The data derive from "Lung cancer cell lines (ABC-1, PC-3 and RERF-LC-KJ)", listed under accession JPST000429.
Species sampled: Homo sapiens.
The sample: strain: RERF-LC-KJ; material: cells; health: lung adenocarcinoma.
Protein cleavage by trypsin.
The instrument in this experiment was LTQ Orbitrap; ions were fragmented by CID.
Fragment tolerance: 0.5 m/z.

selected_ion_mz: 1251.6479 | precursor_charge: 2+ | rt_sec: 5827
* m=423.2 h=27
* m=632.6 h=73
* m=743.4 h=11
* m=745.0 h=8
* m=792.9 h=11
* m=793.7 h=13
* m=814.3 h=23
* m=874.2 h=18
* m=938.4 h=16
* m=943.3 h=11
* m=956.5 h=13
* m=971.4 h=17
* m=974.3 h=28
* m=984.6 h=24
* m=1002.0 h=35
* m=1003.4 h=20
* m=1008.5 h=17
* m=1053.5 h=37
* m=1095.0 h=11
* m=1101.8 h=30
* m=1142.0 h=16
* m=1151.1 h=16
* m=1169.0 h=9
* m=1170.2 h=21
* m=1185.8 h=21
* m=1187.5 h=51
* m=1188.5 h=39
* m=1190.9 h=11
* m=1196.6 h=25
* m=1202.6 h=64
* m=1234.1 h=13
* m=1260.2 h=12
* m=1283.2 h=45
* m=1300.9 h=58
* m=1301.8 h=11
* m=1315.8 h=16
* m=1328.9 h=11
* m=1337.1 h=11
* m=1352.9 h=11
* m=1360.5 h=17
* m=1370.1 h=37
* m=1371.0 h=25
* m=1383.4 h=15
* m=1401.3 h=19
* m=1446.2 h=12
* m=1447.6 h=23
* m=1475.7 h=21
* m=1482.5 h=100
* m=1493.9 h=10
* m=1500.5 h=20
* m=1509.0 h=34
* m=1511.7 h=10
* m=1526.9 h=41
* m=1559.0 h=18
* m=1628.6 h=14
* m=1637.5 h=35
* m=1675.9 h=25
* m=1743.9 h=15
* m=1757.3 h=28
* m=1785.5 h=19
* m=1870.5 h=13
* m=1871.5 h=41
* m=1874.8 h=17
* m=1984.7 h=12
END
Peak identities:
ion	m/z
y5	632.6
b7	743.4
b8	814.3
b9	943.3
y8-H2O	984.6
y9	1101.8
y20 2+	1151.1
y21-H2O 2+ or y10-NH3	1185.8
b11	1187.5
b11 13C	1188.5
y10	1202.6
b12	1300.9
b12 13C	1301.8
y11	1315.8
b15	1628.6
Shortlist:
1. NSLVAEEAELMITVQELNLEEK | 0.99
Mods: none
Theoretical neutral mass: 2501.2571 Da
Intensity explained: 30%
Protein: [F-actin]-monooxygenase MICAL1 (MICAL1, Q8TDZ2)
Precursor neutral mass: 2501.281 Da